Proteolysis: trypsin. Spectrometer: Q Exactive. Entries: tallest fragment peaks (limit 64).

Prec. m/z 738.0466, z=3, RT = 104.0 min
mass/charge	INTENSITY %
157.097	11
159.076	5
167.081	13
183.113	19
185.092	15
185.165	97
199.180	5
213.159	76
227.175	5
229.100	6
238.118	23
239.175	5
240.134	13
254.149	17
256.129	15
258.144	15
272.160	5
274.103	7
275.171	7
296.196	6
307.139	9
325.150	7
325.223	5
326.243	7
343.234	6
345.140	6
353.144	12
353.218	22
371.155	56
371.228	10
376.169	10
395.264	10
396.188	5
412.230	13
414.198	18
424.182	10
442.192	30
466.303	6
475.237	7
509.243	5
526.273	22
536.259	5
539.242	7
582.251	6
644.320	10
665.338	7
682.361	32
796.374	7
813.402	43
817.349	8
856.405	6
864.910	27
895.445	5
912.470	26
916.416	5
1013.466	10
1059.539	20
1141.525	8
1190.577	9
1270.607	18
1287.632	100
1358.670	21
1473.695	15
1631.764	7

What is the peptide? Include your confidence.
  VIISAPSADAPMFVMGVNHQK: 0.99

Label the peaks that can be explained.
157.097 = int(GV), 159.076 = int(SA), 167.081 = int(PS-H2O), 185.092 = int(PS), 185.165 = a2, 199.180 = int(II-CO), 213.159 = b2, 227.175 = int(II), 229.100 = int(PM), 238.118 = int(SAP-H2O), 254.149 = int(ISA-H2O), 256.129 = int(SAP), 258.144 = y2-NH3, 272.160 = int(ISA), 274.103 = int(SAD), 275.171 = y2, 326.243 = b3, 345.140 = int(SADA), 371.155 = int(PSAD), 376.169 = int(PMF), 395.264 = b4-H2O, 412.230 = y3, 442.192 = int(PSADA), 466.303 = b5-H2O, 475.237 = int(PMFV), 509.243 = y4-NH3, 526.273 = y4, 539.242 = int(PSADAP), 644.320 = y11^2, 665.338 = y6-NH3, 682.361 = y6, 796.374 = y7-NH3, 813.402 = y7, 856.405 = y16-NH3^2, 864.910 = y16^2, 895.445 = y8-NH3, 912.470 = y8, 1059.539 = y9, 1190.577 = y10, 1270.607 = y11-NH3, 1287.632 = y11, 1358.670 = y12, 1473.695 = y13, 1631.764 = y15

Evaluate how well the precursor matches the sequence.
The error is 0.0 ppm, given a calculated m/z of 738.0466.